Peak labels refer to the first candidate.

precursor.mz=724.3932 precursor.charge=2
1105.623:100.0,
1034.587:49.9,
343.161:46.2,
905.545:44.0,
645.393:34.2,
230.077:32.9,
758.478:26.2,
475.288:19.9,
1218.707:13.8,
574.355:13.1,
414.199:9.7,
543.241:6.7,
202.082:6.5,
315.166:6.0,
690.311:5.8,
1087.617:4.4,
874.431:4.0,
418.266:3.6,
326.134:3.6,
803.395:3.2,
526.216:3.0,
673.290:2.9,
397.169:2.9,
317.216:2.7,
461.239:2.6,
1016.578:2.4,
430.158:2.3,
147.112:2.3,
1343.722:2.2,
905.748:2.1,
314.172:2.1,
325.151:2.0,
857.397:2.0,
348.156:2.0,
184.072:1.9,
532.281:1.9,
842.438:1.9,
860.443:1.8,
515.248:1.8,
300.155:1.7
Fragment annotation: [(147.112, "y1"), (317.216, "y3"), (418.266, "y4"), (475.288, "y5"), (574.355, "y6"), (645.393, "y7"), (758.478, "y8"), (905.545, "y9"), (1034.587, "y10"), (1105.623, "y11"), (1218.707, "y12"), (230.077, "b2"), (343.161, "b3"), (414.199, "b4"), (543.241, "b5"), (690.311, "b6"), (803.395, "b7"), (874.431, "b8"), (1016.578, "y10-18"), (1087.617, "y11-18"), (325.151, "b3-18"), (326.134, "b3-17"), (397.169, "b4-17"), (526.216, "b5-17"), (857.397, "b8-17"), (202.082, "a2"), (315.166, "a3"), (515.248, "a5"), (300.155, "internal DIA"), (314.172, "internal IAE"), (348.156, "internal AEF"), (461.239, "internal IAEF")]
Peptide candidates:
1. NDIAEFIAVGTAVK, 99%
Modifications: none
Theoretical neutral mass: 1446.7718 Da
Intensity explained: 96%
Cleavages seen: 11 of 13
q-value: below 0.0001
Protein match: Heavy metal-binding domain-containing protein (FEAC_28580, A0A0D8FQK1)
Residues: 121-134
Protein's organism: Ferrimicrobium acidiphilum
Cleavage: one end was not made by the enzyme
Residues whose order the peaks leave open: N1-D2, A12-V13

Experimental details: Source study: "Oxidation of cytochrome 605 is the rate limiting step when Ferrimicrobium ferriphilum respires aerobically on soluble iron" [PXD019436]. Origin (species): Ferrimicrobium acidiphilum DSM 19497. The proteins had been digested by trypsin. How were the spectra acquired? On Orbitrap Fusion, using HCD.